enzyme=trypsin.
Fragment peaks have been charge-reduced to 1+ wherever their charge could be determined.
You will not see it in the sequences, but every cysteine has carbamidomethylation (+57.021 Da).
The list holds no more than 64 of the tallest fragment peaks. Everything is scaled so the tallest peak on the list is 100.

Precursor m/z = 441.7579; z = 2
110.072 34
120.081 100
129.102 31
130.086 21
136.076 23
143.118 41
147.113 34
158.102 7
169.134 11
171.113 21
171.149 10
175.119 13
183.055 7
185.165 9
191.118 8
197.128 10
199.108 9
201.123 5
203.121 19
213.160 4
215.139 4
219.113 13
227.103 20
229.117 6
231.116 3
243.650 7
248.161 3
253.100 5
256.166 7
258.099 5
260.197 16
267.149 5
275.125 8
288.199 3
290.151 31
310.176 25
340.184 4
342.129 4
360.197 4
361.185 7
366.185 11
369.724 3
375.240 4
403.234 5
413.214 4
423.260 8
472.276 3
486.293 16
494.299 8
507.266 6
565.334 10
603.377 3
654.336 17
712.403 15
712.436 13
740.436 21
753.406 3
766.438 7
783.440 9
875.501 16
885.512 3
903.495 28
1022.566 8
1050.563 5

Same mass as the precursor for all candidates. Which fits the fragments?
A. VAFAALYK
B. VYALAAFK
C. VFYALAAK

VAFAALYK, choice A. Matched b and y ions: 8 for A, 2 for B and 2 for C.

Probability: 0.99
Fragment annotation: y1 147.113, y2 310.176, y3 423.260, y4 494.299, y5 565.334, y6 712.403, y7 783.440, b2 171.113, y1-H2O 129.102, y1-NH3 130.086, a2 143.118, int(AAL) 256.166, int(AFA) 290.151, int(AFAA) 361.185, int(FAAL) 403.234, imm. F 120.081, imm. Y 136.076